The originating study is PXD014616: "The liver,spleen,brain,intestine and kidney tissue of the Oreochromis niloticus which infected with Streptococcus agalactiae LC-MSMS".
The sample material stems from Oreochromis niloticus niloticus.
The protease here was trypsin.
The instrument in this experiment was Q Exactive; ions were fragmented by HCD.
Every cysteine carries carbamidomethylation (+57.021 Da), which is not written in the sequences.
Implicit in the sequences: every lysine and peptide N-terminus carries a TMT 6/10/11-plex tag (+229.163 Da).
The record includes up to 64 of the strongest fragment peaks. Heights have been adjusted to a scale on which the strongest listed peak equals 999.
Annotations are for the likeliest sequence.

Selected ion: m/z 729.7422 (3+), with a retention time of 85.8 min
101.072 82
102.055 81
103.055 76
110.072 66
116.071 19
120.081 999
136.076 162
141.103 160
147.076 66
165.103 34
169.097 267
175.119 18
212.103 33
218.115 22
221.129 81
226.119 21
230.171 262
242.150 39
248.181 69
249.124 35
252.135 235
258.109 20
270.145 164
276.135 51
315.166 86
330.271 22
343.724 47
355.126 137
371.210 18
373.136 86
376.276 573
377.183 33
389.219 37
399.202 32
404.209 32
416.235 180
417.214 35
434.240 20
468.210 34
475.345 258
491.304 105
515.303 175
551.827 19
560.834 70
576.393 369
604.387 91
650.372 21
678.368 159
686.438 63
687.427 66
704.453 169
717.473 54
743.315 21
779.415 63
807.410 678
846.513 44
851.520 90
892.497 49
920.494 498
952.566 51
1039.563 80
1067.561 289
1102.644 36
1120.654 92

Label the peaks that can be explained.
ion	m/z
Q immonium	101.07
E immonium	102.06
F immonium	120.08
Y immonium	136.08
PA-CO internal	141.10
PA internal	169.10
TF-CO internal	221.13
cleaved tag	230.17
TF internal	249.12
PAT-H2O internal	252.14
PAT internal	270.15
FQ internal	276.14
y4-H2O++	343.72
y1	376.28
TFQ internal	377.18
b2	416.24
FPAT internal	417.21
y2	475.35
b3	515.30
y8-H2O++	551.83
y8++	560.83
y3	576.39
a4	650.37
b4	678.37
y4-H2O	686.44
y4-NH3	687.43
y4	704.45
a5	779.42
b5	807.41
y5	851.52
a6	892.50
b6	920.49
y6	952.57
a7	1039.56
b7	1067.56
y8-H2O	1102.64
y8	1120.65

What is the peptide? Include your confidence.
ADVYELFPATFQTVK, 0.99

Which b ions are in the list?
b2, b3, b4, b5, b6 and b7.

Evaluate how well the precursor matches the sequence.
m/z calculated: 729.7416. Resulting error: +0.9 ppm.